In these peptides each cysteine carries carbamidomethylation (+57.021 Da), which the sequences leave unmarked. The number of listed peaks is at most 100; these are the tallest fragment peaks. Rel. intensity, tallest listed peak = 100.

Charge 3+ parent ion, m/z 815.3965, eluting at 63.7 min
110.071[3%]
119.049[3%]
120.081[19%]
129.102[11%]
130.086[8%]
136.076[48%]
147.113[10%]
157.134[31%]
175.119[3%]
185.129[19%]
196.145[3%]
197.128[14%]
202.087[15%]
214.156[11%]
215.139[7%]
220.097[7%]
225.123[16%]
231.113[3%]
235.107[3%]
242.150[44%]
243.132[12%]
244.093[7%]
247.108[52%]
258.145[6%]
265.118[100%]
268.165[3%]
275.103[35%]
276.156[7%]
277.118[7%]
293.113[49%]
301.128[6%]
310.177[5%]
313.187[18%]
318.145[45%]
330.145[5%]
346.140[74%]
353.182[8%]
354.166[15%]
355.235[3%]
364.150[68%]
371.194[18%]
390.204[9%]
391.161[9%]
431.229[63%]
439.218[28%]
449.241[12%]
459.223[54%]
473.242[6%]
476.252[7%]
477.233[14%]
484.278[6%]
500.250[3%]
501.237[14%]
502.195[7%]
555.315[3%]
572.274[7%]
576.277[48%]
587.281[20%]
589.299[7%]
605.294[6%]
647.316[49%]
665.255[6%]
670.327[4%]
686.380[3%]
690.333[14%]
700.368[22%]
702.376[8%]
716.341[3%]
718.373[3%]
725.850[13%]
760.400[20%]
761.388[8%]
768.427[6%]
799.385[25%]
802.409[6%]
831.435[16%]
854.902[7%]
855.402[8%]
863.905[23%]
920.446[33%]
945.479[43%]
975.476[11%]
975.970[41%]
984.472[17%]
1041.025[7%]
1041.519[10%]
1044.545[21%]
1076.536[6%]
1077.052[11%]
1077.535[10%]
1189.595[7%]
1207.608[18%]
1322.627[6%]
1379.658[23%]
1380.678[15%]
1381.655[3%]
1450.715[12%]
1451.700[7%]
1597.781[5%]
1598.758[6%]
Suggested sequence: EYAIQLEFAGDYVNALAHYEK
Probability: 99%
Not ruled out: nothing close
Modified residues: none | Calculated mass: 2443.1696 Da | Precursor mass error: -0.8 ppm | Intensity explained: 77% | Protein: WD repeat-containing protein 19 (WDR19, Q8NEZ3)
Fragment matches: 110.071 (immonium H) | 120.081 (immonium F) | 129.102 (y1-H2O+) | 130.086 (y1-NH3+) | 136.076 (immonium Y) | 147.113 (y1+) | 157.134 (int(AI-CO)) | 185.129 (int(AI)) | 214.156 (int(IQ-CO)) | 215.139 (int(LE-CO)) | 225.123 (int(LE-H2O)) | 235.107 (int(YA)) | 242.150 (int(IQ)) | 243.132 (int(LE)) | 244.093 (int(AGD)) | 258.145 (y2-H2O+) | 265.118 (a2+) | 275.103 (b2-H2O+) | 276.156 (y2+) | 277.118 (int(EF)) | 293.113 (b2+) | 301.128 (int(HY)) | 313.187 (int(AIQ)) | 346.140 (b3-H2O+) | 353.182 (int(QLE-H2O)) | 355.235 (int(IQL)) | 364.150 (b3+) | 371.194 (int(QLE)) | 390.204 (int(LEF)) | 391.161 (int(FAGD)) | 439.218 (y3+) | 449.241 (a4+) | 459.223 (b4-H2O+) | 473.242 (y8++) | 476.252 (int(YAIQ)) | 477.233 (b4+) | 484.278 (int(IQLE)) | 576.277 (y4+) | 587.281 (b5-H2O+) | 605.294 (b5+) | 647.316 (y5+) | 690.333 (y12++) | 700.368 (b6-H2O+) | 718.373 (b6+) | 725.850 (y13++) | 760.400 (y6+) | 799.385 (y14++) | 831.435 (y7+) | 854.902 (y15-H2O++) | 855.402 (y15-NH3++) | 863.905 (y15++) | 920.446 (y16++) | 945.479 (y8+) | 975.476 (y17-H2O++) | 975.970 (y17-NH3++) | 984.472 (y17++) | 1041.025 (y18++) | 1041.519 (y18++ 13C) | 1044.545 (y9+) | 1076.536 (y19++) | 1189.595 (y10-H2O+) | 1207.608 (y10+) | 1322.627 (y11+) | 1379.658 (y12+)

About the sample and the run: The sample originates from Homo sapiens. The digest was prepared with trypsin. The fragmentation method was HCD.